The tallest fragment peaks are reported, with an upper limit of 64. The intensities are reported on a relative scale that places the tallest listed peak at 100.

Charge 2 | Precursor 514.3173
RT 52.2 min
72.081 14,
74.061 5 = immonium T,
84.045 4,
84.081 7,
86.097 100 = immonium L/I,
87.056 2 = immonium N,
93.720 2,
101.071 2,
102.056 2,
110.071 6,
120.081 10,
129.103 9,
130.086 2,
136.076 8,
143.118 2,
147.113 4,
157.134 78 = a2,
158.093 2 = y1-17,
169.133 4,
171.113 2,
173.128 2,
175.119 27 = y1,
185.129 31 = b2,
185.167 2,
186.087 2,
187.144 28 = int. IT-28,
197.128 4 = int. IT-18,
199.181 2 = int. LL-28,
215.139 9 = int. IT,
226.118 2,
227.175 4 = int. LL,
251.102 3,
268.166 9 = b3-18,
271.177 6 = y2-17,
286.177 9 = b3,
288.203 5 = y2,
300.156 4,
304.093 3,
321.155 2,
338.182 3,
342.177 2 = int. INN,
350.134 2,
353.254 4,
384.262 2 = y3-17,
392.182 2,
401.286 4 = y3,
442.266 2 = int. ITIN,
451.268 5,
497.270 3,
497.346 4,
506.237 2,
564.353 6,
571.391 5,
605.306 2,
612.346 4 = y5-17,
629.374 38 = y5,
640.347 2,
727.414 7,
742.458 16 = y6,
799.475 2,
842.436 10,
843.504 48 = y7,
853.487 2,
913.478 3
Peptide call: AITINNLLR - 0.99
Elemental formula: C45H82N14O13
Mass error: +1.4 ppm
Share of listed intensity explained: 73%
Bond coverage: 6 of 8
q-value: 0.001
Precursor neutral mass: 1026.620 Da
Stretches of unproven order: A1-I2

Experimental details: The sample derives from Maribacter sp. MAR_2009_72. Experimental condition: strain: MAR_2009_72 (DSM 29384); material: cells; medium: HaHa_100V with 0.3 g/L casamino acids; treatment: galactose; dose: 2 g/L; time: harvest at OD600 0.25. Protease: trypsin. For these measurements the instrument was Q Exactive HF and fragmentation was done by HCD.